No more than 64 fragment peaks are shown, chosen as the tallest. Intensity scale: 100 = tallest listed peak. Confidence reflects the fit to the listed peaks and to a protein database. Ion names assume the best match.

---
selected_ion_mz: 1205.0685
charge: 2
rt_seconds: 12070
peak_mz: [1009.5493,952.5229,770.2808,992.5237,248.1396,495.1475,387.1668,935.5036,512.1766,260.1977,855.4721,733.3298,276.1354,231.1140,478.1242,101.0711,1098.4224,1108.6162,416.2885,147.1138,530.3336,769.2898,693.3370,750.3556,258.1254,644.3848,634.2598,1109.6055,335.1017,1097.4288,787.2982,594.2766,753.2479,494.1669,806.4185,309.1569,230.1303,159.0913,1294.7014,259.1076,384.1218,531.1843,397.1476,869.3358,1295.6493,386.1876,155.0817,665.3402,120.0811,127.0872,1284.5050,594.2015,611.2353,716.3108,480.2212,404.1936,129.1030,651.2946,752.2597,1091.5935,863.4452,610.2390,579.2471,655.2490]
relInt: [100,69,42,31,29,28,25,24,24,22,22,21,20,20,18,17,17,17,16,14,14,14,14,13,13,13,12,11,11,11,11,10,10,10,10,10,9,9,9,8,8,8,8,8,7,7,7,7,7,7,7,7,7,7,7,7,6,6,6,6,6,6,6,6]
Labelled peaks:
147.1138 y1 +K
260.1977 y2 +I
416.2885 y4 +GV
530.3336 y5 +N
644.3848 y6 +N
855.4721 y8 +PN
952.5229 y9 +P
1009.5493 y10 +G
1108.6162 y11 +V
1294.7014 y12 +W
259.1076 b2 +(pyro)-QF
387.1668 b3 +Q
787.2982 b7
129.1030 y1-H2O
935.5036 y9-NH3
992.5237 y10-NH3
1091.5935 y11-NH3
655.2490 b6-NH3
769.2898 b7-H2O
770.2808 b7-NH3
869.3358 b8-NH3
1097.4288 b10-H2O
1098.4224 b10-NH3
1284.5050 b11-NH3
231.1140 a2
127.0872 GP-CO internal
155.0817 GP internal
248.1396 FQ-CO internal
276.1354 FQ internal
309.1569 PPN internal
101.0711 immonium Q
120.0811 immonium F
159.0913 immonium W
Sequence: (pyro)-QFQNGNDVNDWVGPPNNNGVIK (prob. 99%)
Modified residues: cyclisation to pyroglutamate on the N-terminus
Elemental formula: C105H153N31O35
Calculated monoisotopic mass: 2408.1145 Da
Intensity explained: 66%
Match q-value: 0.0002
Neutral mass: 2408.122 Da
Residues the ladder does not order: Q1-F2, N4-D7, V8-D10, P15-N16, G19-V20

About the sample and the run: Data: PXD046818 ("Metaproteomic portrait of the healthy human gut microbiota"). Experimental condition: organism: human gut metagenome; material: feces; clinical group: healthy. Protease used: trypsin. Recorded with HCD fragmentation (instrument: orbitrap).